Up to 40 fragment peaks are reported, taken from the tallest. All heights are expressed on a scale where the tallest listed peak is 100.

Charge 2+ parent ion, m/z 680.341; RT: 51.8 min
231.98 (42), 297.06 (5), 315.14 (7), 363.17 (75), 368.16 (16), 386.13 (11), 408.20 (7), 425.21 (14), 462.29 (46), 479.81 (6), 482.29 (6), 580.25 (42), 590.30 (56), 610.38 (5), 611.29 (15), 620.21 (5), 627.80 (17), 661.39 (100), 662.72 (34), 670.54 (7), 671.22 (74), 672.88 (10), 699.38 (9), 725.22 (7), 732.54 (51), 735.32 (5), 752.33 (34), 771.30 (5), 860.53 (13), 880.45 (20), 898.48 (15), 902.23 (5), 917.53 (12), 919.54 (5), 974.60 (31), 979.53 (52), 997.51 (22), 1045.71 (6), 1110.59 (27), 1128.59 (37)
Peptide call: EANAGGQAGQVMAR [99%]
Molecular formula: C53H90N20O20S | Calculated mass: 1358.6361 Da | Share of listed intensity explained: 44% | Protein: Aldehyde ferredoxin oxidoreductase (DSCO28_62910, A0A5K7ZZL1) | Measured neutral mass: 1358.667 Da | Stretches of unproven order: E1-A2, G9-R14
Matched peaks: y(6) 661.39, y(7) 732.54, y(8) 860.53, y(9) 917.53, y(10) 974.60, y(11) 1045.71, y(12)^2 580.25, b(3) 315.14, b(4) 386.13, b(8) 699.38, b(3)-H2O 297.06, b(4)-H2O 368.16, b(5)-H2O 425.21, b(6)-H2O 482.29, b(7)-H2O 610.38, b(7)-NH3 611.29, prec-H2O^2 671.22

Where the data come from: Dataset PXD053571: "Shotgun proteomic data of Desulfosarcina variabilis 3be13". Source species: Desulfosarcina variabilis str. Montpellier. Experimental condition: strain: 3be13; material: cell pellet. The digesting enzyme was trypsin. Spectra from Bruker Daltonics amaZon series. Fragment tolerance: 0.5 m/z.